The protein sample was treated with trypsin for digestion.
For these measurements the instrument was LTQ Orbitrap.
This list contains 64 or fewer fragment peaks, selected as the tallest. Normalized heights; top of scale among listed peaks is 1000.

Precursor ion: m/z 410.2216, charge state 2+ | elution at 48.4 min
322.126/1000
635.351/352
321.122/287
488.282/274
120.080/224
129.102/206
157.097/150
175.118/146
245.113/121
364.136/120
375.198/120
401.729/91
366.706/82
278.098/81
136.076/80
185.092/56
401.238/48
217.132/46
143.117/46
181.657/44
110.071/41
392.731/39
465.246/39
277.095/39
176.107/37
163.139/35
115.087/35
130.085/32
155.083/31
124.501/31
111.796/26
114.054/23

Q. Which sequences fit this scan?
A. SPFLAER - 98%

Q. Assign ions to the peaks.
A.
120.080 imm F
157.097 a2
175.118 y1
185.092 b2
366.706 y6 2+
375.198 y3
488.282 y4
635.351 y5

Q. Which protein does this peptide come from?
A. Thioredoxin domain-containing protein 9 homolog (At2g18990, O64628), residues 125 to 131; the same sequence is also encoded elsewhere (other genes: 6).